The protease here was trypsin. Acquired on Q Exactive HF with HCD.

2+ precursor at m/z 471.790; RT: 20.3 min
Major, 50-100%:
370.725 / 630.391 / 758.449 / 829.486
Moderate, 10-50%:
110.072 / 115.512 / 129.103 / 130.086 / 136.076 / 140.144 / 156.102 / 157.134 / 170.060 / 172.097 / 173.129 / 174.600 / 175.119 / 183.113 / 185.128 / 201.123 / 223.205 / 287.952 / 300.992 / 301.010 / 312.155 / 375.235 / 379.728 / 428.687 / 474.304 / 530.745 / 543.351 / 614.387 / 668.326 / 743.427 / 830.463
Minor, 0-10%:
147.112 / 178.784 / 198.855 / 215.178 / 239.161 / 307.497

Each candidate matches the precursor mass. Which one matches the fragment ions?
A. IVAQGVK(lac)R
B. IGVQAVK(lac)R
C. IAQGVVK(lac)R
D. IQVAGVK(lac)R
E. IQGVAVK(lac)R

Option C. Matching the b and y ions to the spectrum gives 4 for A, 4 for B, 8 for C, 4 for D and 4 for E.

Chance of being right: 0.90
Annotation: y1 at 175.12; y2 at 375.24; y3 at 474.30; y5 at 630.39; y6 at 758.45; y6^2 at 379.73; y7 at 829.49; b2 at 185.13; a2 at 157.13